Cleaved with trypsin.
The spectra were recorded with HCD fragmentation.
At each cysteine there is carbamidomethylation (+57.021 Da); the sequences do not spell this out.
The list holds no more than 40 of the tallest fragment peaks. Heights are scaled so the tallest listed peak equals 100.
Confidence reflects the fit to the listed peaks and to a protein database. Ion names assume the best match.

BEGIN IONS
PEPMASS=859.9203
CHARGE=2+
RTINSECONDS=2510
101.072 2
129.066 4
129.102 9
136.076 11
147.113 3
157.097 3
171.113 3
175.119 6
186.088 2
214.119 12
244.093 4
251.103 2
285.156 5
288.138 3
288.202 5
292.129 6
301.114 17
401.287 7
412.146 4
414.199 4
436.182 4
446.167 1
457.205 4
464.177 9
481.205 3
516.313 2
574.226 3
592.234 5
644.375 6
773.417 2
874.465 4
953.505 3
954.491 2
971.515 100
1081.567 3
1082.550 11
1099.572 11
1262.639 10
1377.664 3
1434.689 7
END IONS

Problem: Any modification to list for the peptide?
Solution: Yes, it bears carbamylation on the N-terminus.

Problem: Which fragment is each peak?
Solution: 175.12 y1 +R; 288.20 y2 +L; 401.29 y3 +I; 516.31 y4 +D; 644.38 y5 +Q; 773.42 y6 +E; 874.47 y7 +T; 971.52 y8 +P; 1099.57 y9 +Q; 1262.64 y10 +Y; 1377.66 y11 +D; 1434.69 y12 +G; 157.10 b1 +(carb)-I; 214.12 b2 +G; 285.16 b3 +A; 457.21 b5 +GD; 953.51 y8-H2O; 954.49 y8-NH3; 1081.57 y9-H2O; 1082.55 y9-NH3; 129.10 a1; 129.07 internal GA; 186.09 internal GAG; 244.09 internal QD; 292.13 internal YQ; 301.11 internal GAGD; 464.18 internal GDYQ; 101.07 imm. Q; 136.08 imm. Y

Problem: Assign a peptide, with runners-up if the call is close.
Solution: (carb)-IGAGDYQPTEQDILR
Confidence in the match: high, 85%